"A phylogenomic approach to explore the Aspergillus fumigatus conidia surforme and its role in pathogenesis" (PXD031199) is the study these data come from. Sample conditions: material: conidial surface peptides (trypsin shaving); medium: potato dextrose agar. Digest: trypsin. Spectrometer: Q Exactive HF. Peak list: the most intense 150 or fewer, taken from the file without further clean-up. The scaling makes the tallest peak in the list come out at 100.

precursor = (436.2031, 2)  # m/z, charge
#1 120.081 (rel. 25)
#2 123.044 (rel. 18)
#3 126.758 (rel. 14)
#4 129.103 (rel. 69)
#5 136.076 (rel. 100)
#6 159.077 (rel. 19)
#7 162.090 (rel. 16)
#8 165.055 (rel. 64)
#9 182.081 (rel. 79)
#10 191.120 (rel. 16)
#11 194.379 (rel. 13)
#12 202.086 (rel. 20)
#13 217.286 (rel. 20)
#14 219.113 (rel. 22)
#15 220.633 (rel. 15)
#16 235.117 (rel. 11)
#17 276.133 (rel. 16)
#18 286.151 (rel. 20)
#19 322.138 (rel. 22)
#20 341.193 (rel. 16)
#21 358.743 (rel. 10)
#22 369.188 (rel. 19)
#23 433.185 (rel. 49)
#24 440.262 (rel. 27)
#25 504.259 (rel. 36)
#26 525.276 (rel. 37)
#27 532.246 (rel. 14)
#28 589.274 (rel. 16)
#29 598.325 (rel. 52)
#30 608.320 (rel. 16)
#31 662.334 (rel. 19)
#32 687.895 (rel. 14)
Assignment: REM[Oxidation]VGTY
Est. probability: 99%
Other contenders: none close
Modified residues: oxidation on M3 | Monoisotopic mass: 870.3906 Da | Mass error: +1.3 ppm | Explained intensity: 38% | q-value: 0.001 | Order taken from the database: R1-E2, V4-G5
What each peak is: 136.08 [immonium Y], 182.08 [y1], 286.15 [b2], 322.14 [y3-H2O], 369.19 [b3-CH4SO], 433.19 [b3], 525.28 [b5-CH4SO], 589.27 [b5]